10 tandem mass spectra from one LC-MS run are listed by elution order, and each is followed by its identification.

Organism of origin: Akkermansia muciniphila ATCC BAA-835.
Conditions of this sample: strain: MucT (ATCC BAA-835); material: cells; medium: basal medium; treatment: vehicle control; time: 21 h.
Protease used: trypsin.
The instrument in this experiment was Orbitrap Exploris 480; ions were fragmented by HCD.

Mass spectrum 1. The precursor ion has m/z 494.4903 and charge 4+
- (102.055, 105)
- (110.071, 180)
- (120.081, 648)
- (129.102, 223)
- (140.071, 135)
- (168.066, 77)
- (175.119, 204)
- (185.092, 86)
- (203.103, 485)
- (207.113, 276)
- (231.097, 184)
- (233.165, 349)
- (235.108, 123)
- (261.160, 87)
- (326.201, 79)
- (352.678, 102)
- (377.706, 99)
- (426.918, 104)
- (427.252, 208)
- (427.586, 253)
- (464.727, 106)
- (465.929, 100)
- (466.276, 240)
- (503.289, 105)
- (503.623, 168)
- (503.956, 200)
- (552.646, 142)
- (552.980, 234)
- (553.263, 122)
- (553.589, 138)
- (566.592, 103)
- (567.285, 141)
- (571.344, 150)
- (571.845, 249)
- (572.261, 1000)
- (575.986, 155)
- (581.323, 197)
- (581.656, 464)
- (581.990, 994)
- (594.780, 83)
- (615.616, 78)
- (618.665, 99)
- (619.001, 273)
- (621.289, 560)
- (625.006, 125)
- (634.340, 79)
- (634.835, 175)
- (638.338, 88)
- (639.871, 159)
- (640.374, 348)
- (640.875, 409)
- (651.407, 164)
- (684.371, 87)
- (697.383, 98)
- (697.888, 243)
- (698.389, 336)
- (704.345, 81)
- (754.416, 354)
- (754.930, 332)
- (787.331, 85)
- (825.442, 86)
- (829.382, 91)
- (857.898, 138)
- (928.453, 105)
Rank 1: IFGPTRDMECACGKYKR
Estimated probability: 0.99
Not ruled out: none
Bond coverage: 10 of 16
Fragment matches:
y1 175.119
y3 466.276
y5++ 326.201
y6 754.416
y6++ 377.706
y7 825.442
y8 928.453
y8++ 464.727
y10++ 594.780
y14++ 829.382
y14+++ 553.263
y15++ 857.898
y15+++ 572.261
y16+++ 621.289
b2 261.160
a2 233.165
imm. E 102.055
imm. F 120.081

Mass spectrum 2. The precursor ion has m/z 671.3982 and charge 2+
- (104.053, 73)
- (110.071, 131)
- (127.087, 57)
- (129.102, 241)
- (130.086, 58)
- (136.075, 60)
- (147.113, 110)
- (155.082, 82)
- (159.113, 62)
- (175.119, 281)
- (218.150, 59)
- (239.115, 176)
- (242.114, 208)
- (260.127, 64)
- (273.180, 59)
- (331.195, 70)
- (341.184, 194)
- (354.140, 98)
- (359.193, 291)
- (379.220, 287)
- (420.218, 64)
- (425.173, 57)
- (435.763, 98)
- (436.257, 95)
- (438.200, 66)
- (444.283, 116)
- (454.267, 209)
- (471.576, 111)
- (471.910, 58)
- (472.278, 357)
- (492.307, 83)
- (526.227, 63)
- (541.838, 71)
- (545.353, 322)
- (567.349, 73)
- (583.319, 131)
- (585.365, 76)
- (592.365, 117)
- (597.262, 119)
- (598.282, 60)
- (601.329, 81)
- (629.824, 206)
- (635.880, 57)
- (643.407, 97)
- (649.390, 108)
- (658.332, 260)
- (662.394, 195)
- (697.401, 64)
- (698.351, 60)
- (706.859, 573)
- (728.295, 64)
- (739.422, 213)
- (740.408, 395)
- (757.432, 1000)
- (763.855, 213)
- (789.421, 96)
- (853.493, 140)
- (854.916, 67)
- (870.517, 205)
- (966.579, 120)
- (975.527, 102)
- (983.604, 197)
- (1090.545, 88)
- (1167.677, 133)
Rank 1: ASTVLIPDTIRR
Estimated probability: 0.99
Not ruled out: none
Bond coverage: 8 of 11
Fragment matches:
y1 175.119
y4 545.353
y6 757.432
y6++ 379.220
y7 870.517
y7++ 435.763
y8 983.604
y8++ 492.307
y9++ 541.838
y10++ 592.365
y11++ 635.880
b3 260.127
b4 359.193
b5 472.278
b6 585.365
b11 1167.677
y6-H2O 739.422
y6-NH3 740.408
y7-NH3 853.493
y8-NH3 966.579
b3-H2O 242.114
b4-H2O 341.184
b5-H2O 454.267
b6-H2O 567.349
a5 444.283
parent-H2O++ 662.394
int. PDTIR 583.319
Probable second peptide in the scan: THDATAMTAAERGVNISVDPGPADSVSARDAAAK, charge 5, m/z 671.33; its peaks: y1 147.113, y2 218.150, b2 239.115, b3 354.140, b5 526.227, b6 597.262, y8 789.421, y10 975.527

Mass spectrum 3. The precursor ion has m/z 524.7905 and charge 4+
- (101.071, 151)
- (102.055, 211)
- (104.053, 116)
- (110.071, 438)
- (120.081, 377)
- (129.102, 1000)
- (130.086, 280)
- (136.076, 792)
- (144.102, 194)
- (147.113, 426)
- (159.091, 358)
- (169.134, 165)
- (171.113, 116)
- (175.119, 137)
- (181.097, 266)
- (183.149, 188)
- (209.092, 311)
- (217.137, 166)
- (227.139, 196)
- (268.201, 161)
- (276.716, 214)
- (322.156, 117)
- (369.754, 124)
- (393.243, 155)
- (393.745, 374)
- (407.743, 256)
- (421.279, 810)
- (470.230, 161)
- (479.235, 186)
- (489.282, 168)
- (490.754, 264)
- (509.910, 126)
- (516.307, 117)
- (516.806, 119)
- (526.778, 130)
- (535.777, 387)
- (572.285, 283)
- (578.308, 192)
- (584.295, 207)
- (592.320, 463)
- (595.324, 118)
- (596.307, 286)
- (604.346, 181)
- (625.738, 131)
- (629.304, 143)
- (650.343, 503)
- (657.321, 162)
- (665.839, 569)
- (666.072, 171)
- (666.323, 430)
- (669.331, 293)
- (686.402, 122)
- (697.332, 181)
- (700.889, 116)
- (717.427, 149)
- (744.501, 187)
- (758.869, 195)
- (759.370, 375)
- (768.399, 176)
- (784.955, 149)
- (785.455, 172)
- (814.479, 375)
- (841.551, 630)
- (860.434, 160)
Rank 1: KKPILWYDINKSYYHK
Estimated probability: 0.90
Not ruled out: none
Bond coverage: 7 of 15
Fragment matches:
y1 147.113
y5 697.332
y7++ 470.230
y8++ 526.778
y9++ 584.295
y11++ 758.869
b2++ 129.102
y1-NH3 130.086
y10-NH3++ 657.321
imm. H 110.071
imm. Y 136.076
imm. W 159.091

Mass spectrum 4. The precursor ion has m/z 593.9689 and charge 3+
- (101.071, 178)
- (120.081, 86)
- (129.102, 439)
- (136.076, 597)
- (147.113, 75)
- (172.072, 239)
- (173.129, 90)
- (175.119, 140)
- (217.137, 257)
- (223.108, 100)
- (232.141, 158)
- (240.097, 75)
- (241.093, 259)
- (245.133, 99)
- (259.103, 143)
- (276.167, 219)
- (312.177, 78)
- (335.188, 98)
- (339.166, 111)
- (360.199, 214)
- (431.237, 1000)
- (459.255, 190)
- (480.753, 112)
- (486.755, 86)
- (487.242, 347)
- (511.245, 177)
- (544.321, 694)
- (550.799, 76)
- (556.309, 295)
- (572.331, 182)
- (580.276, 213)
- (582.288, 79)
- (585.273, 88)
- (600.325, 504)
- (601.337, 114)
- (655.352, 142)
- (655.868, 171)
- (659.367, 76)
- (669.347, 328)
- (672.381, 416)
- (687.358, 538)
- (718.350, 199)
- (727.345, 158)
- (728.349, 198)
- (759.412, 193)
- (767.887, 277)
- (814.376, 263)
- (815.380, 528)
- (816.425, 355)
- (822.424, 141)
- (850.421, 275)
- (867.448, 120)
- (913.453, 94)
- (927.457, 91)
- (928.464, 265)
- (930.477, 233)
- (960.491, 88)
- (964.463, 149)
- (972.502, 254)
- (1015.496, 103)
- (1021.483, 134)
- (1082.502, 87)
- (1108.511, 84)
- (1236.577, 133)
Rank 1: RGSWISYNGSQIAQGR
Estimated probability: 0.99
Not ruled out: none
Bond coverage: 12 of 15
Fragment matches:
y1 175.119
y2 232.141
y3 360.199
y4 431.237
y5 544.321
y6 672.381
y7 759.412
y8 816.425
y9 930.477
b4 487.242
b5 600.325
b6 687.358
b7 850.421
b8 964.463
b9 1021.483
b9++ 511.245
b10 1108.511
b11 1236.577
y6-NH3 655.352
y9-NH3 913.453
b6-H2O 669.347
a5 572.331
a6 659.367
a7 822.424
imm. Q 101.071
imm. Y 136.076
Probable second peptide in the scan: NGSLSFGGMTSK, charge 2, m/z 593.28; its peaks: y1 147.113, b2 172.072, b3 259.103, y6 580.276, y7 727.345, y8 814.376, y9 927.457

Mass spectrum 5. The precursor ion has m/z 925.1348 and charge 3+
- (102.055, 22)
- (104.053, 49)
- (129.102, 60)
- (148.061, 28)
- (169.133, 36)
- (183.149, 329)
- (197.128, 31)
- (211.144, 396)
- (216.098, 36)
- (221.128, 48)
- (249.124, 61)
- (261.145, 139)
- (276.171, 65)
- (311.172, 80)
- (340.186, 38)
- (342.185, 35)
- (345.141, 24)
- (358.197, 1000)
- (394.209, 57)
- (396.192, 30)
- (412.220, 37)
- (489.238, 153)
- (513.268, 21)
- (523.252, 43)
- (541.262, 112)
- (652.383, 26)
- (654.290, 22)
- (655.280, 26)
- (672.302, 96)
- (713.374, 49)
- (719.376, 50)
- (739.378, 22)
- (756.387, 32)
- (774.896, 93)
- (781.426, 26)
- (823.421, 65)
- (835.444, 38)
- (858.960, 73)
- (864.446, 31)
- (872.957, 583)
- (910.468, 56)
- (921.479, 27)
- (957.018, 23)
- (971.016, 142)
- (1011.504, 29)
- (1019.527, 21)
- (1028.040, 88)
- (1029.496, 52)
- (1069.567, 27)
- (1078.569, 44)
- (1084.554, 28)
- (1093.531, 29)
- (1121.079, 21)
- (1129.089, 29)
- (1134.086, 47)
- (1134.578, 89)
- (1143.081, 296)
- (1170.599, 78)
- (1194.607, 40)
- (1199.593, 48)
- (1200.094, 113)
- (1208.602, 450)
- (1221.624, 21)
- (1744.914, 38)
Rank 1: TFFKKEEPREANAPVPVNTEMPLE
Estimated probability: 0.99
Not ruled out: none
Bond coverage: 17 of 23
Fragment matches:
y1 148.061
y2 261.145
y3 358.197
y4 489.238
y9 1029.496
b2 249.124
b3 396.192
b5 652.383
b6 781.426
b7 910.468
b12++ 739.378
b13++ 774.896
b14++ 823.421
b15 1744.914
b15++ 872.957
b16++ 921.479
b17++ 971.016
b18++ 1028.040
b19++ 1078.569
b20++ 1143.081
b21++ 1208.602
y3-H2O 340.186
b15-NH3++ 864.446
b18-NH3++ 1019.527
b20-H2O++ 1134.086
b20-NH3++ 1134.578
b21-H2O++ 1199.593
b21-NH3++ 1200.094
a2 221.128
int. PV-CO 169.133
int. PL-CO 183.149
int. PV 197.128
int. PL 211.144
int. NT 216.098
int. FK 276.171
int. PVN 311.172
int. MPL 342.185
int. NTE 345.141
int. PVNT 412.220
int. PVNTE 541.262
int. PVNTEM 672.302
imm. E 102.055
imm. M 104.053

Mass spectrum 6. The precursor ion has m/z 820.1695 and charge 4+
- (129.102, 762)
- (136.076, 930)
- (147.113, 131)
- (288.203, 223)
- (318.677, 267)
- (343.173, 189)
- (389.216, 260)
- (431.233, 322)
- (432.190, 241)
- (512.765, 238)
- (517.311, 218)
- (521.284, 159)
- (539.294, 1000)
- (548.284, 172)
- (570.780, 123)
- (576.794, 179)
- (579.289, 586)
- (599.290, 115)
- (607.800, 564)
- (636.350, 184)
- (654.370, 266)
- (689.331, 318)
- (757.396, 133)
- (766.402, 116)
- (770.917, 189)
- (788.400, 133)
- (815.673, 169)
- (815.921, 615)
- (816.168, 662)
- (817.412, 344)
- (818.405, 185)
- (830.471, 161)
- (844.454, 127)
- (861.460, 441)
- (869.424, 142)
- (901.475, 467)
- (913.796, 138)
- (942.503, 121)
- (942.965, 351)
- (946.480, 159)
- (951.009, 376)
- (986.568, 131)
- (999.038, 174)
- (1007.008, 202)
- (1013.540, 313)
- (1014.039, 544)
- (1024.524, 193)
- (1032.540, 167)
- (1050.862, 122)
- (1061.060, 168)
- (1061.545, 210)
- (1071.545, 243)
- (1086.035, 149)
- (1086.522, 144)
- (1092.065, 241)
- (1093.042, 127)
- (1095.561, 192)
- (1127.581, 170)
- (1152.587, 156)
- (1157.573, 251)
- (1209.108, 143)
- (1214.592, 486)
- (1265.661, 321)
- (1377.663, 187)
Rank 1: EGRPVPPQYAGLKFFNVYGPNEYHKGGQK
Estimated probability: 0.99
Not ruled out: none
Bond coverage: 20 of 28
Fragment matches:
y1 147.113
y4 389.216
y5 517.311
y6 654.370
y8 946.480
y10 1157.573
y10++ 579.289
y11 1214.592
y11++ 607.800
y12 1377.663
y12++ 689.331
y15++ 869.424
y16++ 942.965
y17++ 1007.008
y19++ 1092.065
y20++ 1127.581
y21++ 1209.108
y24+++ 913.796
b3 343.173
b5 539.294
b6 636.350
b6++ 318.677
b8 861.460
b8++ 431.233
b9 1024.524
b9++ 512.765
b10 1095.561
b10++ 548.284
b11 1152.587
b11++ 576.794
b12 1265.661
b14++ 770.917
b15++ 844.454
b16++ 901.475
b17++ 951.009
b18++ 1032.540
b19++ 1061.060
y1-H2O 129.102
y10-NH3++ 570.780
y11-NH3++ 599.290
b5-H2O 521.284
b17-NH3++ 942.503
parent-H2O++++ 815.673
parent-NH3++++ 815.921
int. YGPN 432.190
imm. Y 136.076
parent-NH3++++ iso1 816.168

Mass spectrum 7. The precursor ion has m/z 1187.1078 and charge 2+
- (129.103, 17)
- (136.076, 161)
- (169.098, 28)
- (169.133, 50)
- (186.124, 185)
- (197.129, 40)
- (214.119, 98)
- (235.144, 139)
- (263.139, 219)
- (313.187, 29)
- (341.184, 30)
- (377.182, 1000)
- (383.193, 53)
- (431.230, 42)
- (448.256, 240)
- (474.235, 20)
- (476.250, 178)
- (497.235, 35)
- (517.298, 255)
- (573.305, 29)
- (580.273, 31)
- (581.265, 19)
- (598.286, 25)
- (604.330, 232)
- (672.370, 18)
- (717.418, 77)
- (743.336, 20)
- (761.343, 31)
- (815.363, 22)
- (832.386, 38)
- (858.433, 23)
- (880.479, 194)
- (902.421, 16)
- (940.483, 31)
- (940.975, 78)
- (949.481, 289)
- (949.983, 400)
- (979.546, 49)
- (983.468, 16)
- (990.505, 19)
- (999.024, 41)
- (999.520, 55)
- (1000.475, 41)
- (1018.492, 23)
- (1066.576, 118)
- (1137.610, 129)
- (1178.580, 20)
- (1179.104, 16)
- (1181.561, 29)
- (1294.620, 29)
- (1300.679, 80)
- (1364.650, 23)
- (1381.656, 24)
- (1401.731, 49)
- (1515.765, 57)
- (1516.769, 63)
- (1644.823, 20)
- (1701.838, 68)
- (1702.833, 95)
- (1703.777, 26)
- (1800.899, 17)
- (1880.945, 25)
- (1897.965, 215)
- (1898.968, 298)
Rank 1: YVNVPVGENTYASVYLSPSSVK
Estimated probability: 0.99
Not ruled out: none
Bond coverage: 16 of 21
Fragment matches:
y5 517.298
y6 604.330
y7 717.418
y8 880.479
y9 979.546
y10 1066.576
y11 1137.610
y12 1300.679
y13 1401.731
y14 1515.765
y15 1644.823
y16 1701.838
y17 1800.899
y18 1897.965
y18++ 949.481
y19++ 999.024
b2 263.139
b3 377.182
b4 476.250
b5 573.305
b6 672.370
b8 858.433
y1-H2O 129.103
y18-NH3 1880.945
y18-H2O++ 940.483
y18-NH3++ 940.975
y19-NH3++ 990.505
a2 235.144
a4 448.256
parent-NH3++ 1178.580
int. VP-CO 169.133
int. VN-CO 186.124
int. VP 197.129
int. VN 214.119
int. VNV 313.187
int. PVGE 383.193
int. PVGEN 497.235
int. PVGENT 598.286
imm. Y 136.076
y18++ iso1 949.983
y19++ iso1 999.520
y14 iso1 1516.769
y16 iso1 1702.833
y18 iso1 1898.968

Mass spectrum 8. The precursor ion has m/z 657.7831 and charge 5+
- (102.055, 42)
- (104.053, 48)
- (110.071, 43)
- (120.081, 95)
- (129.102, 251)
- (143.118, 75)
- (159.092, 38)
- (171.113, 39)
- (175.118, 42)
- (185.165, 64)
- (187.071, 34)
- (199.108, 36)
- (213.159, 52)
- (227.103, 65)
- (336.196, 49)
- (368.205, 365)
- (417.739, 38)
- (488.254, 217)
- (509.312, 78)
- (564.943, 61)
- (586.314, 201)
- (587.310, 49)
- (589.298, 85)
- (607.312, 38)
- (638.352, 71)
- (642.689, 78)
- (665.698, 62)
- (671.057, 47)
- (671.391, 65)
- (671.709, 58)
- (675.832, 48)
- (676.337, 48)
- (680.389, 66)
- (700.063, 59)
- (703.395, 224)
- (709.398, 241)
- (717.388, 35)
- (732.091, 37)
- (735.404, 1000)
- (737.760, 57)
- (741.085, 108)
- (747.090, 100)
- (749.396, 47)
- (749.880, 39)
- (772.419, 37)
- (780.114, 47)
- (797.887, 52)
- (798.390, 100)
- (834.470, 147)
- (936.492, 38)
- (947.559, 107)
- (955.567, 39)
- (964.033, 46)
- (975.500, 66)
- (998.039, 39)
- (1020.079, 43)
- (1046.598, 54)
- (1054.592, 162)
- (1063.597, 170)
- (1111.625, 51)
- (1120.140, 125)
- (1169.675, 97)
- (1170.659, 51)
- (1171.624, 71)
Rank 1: AVNKYRQDPVPTKPLFAISIVLVPEFSKK
Estimated probability: 0.90
Not ruled out: none
Bond coverage: 12 of 28
Fragment matches:
y4 509.312
y5 638.352
y6 735.404
y6++ 368.205
y7 834.470
y7++ 417.739
y8 947.559
b2 171.113
b8 975.500
b8++ 488.254
b10 1171.624
b10++ 586.314
b17+++ 642.689
b18++ 1020.079
b18+++ 680.389
b19++ 1063.597
b19+++ 709.398
b20++ 1120.140
b20+++ 747.090
b21++ 1169.675
b21+++ 780.114
y1-H2O 129.102
y6-H2O 717.388
b19-H2O++ 1054.592
b20-NH3++ 1111.625
a2 143.118
int. IV-CO 185.165
int. PT 199.108
int. IV 213.159
int. PE 227.103
int. PEFSK 589.298
imm. E 102.055
imm. F 120.081

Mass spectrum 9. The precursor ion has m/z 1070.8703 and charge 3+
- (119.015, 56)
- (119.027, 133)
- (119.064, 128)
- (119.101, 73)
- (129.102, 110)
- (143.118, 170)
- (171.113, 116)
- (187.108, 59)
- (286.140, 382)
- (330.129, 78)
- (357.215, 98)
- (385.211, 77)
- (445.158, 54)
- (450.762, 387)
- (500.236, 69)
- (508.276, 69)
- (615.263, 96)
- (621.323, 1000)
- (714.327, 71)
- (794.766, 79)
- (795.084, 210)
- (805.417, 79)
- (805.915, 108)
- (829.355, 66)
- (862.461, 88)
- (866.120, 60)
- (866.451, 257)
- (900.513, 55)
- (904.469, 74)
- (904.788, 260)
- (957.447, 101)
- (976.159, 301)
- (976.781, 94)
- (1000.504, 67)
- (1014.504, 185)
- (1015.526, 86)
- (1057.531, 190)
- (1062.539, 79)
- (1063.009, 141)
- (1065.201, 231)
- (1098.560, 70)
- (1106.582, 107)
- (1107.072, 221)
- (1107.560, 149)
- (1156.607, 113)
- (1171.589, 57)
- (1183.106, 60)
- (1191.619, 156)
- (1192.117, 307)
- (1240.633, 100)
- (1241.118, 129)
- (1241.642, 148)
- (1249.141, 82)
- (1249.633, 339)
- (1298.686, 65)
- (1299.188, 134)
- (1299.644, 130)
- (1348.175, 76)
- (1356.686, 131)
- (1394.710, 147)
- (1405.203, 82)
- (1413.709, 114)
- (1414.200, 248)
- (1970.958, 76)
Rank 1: GLDVDDVDAVVNFELPRDPEDYVHRIGR
Estimated probability: 0.90
Not ruled out: none
Bond coverage: 13 of 27
Fragment matches:
y7 900.513
y7++ 450.762
y8 1015.526
y8++ 508.276
y10 1241.642
y10++ 621.323
y11 1356.686
y13++ 805.417
y18++ 1106.582
y20++ 1191.619
y21++ 1249.141
y22++ 1298.686
y24++ 1413.709
b2 171.113
b3 286.140
b4 385.211
b5 500.236
b6 615.263
b7 714.327
b8 829.355
y20-NH3++ 1183.106
y21-NH3++ 1240.633
y24-NH3++ 1405.203
a2 143.118
a4 357.215
parent-NH3+++ 1065.201
int. DVD 330.129
int. DVDD 445.158
y13++ iso1 805.915
y20++ iso1 1192.117
y22++ iso1 1299.188
y24++ iso1 1414.200

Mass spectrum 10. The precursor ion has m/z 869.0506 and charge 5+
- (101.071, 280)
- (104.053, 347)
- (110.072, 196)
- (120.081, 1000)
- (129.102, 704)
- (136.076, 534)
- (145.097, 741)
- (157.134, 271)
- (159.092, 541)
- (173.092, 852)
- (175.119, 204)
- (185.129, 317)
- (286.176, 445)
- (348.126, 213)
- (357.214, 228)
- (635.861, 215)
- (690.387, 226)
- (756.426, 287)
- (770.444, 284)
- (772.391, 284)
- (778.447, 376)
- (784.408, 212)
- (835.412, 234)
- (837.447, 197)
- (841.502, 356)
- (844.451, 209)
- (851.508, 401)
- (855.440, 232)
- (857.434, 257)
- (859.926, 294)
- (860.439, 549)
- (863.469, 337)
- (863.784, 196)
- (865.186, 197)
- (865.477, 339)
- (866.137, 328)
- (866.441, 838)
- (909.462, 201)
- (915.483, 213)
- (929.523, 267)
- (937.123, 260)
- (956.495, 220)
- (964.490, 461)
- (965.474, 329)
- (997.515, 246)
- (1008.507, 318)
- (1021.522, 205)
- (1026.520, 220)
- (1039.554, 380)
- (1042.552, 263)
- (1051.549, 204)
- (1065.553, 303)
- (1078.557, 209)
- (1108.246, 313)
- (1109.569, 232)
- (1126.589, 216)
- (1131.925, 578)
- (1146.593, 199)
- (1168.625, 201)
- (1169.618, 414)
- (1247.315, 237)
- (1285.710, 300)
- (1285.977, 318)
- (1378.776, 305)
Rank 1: TAIAMDTMIAQAEQNRLAEEGKLPDHQPLYNIYVAIGQK
Estimated probability: 0.90
Not ruled out: none
Bond coverage: 11 of 38
Fragment matches:
y7 778.447
y12 1378.776
y23+++ 866.137
y28+++ 1065.553
y29+++ 1108.246
y30+++ 1131.925
y31+++ 1169.618
b2 173.092
b3 286.176
b4 357.214
b18++ 965.474
y1-H2O 129.102
a2 145.097
int. MDT 348.126
imm. Q 101.071
imm. M 104.053
imm. H 110.072
imm. Y 136.076